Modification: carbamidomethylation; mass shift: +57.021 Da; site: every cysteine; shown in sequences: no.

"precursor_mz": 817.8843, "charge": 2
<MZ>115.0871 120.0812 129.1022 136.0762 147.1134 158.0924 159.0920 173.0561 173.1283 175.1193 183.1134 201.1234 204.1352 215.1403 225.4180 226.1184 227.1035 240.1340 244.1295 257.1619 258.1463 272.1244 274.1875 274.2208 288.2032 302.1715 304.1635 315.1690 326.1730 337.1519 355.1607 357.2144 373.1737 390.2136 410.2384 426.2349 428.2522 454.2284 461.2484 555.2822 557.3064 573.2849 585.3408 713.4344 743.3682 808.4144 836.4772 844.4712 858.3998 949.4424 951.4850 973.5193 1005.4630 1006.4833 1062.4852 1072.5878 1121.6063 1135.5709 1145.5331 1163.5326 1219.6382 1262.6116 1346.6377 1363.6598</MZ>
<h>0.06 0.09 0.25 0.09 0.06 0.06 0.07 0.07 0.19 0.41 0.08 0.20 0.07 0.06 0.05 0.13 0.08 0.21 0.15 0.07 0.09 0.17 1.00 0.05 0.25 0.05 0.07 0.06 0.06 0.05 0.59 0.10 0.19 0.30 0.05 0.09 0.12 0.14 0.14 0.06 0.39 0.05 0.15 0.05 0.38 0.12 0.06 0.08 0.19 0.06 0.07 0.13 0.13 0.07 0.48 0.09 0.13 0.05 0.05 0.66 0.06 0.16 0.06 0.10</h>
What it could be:
#1 DGVTVTGFDGEPADVR 0.90
Mods: none | Theoretical neutral mass: 1633.7584 Da | Precursor error: -2.6 ppm | Cleavages seen: 11 of 15 | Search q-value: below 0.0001 | Measured neutral mass: 1633.754 Da | Residues whose order the peaks leave open: D1-G2, G10-E11, P12-D14
Ion assignments: y2 (274.1875), y11 (1163.5326), b4-H2O (355.1607), y10 (1062.4852), y1 (175.1193), y5 (557.3064), y7 (743.3682), internal GVT-H2O (240.1340), internal VT (201.1234), b4 (373.1737), y8 (858.3998), internal VT-CO (173.1283), b3 (272.1244), y12 (1262.6116), a3 (244.1295), b5-H2O (454.2284), y9 (1005.4630), y13 (1363.6598), internal GVTV (357.2144), immonium F (120.0812), internal GVT (258.1463), internal EP (227.1035), internal VT-H2O (183.1134), b2 (173.0561), y2-NH3 (257.1619), y1-NH3 (158.0924), b6-H2O (555.2822), y13-NH3 (1346.6377), internal TVT (302.1715), b6 (573.2849), y11-H2O (1145.5331)

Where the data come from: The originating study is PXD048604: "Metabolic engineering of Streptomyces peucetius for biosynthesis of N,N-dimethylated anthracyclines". Sample organism: Streptomyces peucetius subsp. caesius. Protease used: trypsin. Acquisition details: instrument Q Exactive HF, fragmentation HCD.